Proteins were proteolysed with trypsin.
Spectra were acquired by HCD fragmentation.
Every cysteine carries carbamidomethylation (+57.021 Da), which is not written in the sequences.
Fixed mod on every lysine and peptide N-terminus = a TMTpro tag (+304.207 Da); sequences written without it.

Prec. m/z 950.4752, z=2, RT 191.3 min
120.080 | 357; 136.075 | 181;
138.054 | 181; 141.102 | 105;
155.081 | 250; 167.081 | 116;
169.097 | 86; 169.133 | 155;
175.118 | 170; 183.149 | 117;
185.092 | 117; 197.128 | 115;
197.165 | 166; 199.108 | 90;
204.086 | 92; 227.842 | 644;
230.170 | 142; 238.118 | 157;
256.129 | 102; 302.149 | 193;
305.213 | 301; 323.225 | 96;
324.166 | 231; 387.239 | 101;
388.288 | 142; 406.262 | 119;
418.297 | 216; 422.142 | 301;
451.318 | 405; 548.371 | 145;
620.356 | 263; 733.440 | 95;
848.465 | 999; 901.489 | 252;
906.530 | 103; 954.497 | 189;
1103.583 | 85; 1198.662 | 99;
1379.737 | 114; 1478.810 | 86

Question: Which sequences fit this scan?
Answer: TVDLDPGTLYVHS(+79.97)V
Certainty: 99%

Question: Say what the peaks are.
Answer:
136.08	imm(Y)
238.12	internal PGT-18
256.13	internal PGT
305.21	intact tag
324.17	y3-98
406.26	b1
422.14	y3
620.36	b3
733.44	b4
848.47	b5
901.49	p-98(2+)
954.50	y9-98
1103.58	b8
1198.66	b9-18
1379.74	b10
1478.81	b11

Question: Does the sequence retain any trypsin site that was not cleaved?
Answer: It has none.

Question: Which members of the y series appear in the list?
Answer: y3.

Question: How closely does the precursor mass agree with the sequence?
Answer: A theoretical m/z of 950.4749 puts the error at +0.4 ppm.

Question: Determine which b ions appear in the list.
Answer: b1, b3, b4, b5, b8, b10 and b11.